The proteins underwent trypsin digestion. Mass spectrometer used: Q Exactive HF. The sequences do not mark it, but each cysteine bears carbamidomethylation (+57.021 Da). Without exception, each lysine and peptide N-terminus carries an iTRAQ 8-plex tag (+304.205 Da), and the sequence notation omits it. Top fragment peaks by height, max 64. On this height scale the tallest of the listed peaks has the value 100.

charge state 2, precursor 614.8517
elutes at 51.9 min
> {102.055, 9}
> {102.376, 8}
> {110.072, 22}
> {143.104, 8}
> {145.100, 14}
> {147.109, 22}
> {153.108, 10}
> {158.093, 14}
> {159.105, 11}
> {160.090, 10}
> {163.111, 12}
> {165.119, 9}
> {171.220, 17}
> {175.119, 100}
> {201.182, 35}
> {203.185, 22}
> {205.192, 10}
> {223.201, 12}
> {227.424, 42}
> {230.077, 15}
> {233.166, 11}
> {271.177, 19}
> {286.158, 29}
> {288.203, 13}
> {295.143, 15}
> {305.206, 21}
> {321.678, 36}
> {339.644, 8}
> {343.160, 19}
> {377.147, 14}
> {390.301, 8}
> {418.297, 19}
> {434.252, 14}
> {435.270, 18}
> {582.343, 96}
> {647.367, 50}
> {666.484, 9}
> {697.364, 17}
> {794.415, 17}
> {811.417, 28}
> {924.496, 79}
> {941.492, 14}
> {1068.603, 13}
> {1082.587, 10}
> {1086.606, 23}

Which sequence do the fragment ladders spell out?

A precursor at m/z 614.8517 with charge 2+ means a neutral mass of 1227.689 Da.

For the y series, read from the C-terminus and start from water plus a proton (19.018):
y1 175.119: +156.101 = R
y2 288.203: +113.084 = L/I
y3 435.270: +147.067 = F
y4 582.343: +147.073 = F
y5 697.364: +115.021 = D
y6 811.417: +114.053 = N
Remainder from the last y ion to MH+: 417.28 = L/I with the terminal +304.21

b ions read from the N-terminal end; the starting point is a proton (1.007):
b1 418.297: +417.290 = L/I with the terminal +304.21
b3 647.367: +229.070 = a gap consistent with D + N
b5 941.492: +294.125 = possibly F + F
From the end of the b ladder to the whole peptide (MH+, less water): 269.19 = a gap consistent with L/I + R

Assigned peptide INDFFLR, theoretical mass 1227.692 Da. Telling L from I takes more than these masses.

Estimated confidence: 0.99
Assigned peaks: 175.119 [y(1)], 288.203 [y(2)], 435.270 [y(3)], 582.343 [y(4)], 697.364 [y(5)], 811.417 [y(6)], 418.297 [b(1)], 647.367 [b(3)], 941.492 [b(5)], 158.093 [y(1)-NH3], 271.177 [y(2)-NH3], 390.301 [a(1)], 377.147 [internal NDF]